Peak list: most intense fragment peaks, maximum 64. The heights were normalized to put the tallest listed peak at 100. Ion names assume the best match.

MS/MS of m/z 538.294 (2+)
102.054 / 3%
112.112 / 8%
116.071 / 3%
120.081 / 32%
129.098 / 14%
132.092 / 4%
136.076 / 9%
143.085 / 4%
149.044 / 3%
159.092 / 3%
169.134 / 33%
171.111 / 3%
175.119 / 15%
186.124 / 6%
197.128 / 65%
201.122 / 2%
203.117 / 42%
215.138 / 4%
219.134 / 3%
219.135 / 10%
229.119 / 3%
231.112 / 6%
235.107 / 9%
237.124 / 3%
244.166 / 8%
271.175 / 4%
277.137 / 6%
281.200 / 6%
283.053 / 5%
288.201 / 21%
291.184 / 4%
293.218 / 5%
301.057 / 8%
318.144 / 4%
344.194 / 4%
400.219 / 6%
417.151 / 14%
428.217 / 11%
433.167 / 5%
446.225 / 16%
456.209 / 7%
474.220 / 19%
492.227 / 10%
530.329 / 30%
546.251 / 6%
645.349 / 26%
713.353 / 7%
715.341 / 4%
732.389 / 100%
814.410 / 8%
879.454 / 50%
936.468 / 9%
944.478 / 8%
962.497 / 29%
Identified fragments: [(175.12, "y1 +R"), (288.20, "y2 +L"), (530.33, "y4 +IE"), (645.35, "y5 +D"), (732.39, "y6 +S"), (879.45, "y7 +F"), (936.47, "y8 +G"), (197.13, "b2 +(+26)-LG"), (344.19, "b3 +F"), (546.25, "b5 +SD"), (271.18, "y2-NH3"), (400.22, "y3-NH3"), (112.11, "a1"), (169.13, "a2"), (201.12, "int DI-CO"), (229.12, "int DI"), (235.11, "int FS"), (102.05, "imm E"), (120.08, "imm F")]
Best hit: (+26)-LGFSDIELR, 0.75
Neutral mass: 1074.573 Da

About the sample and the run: The digestion used trypsin.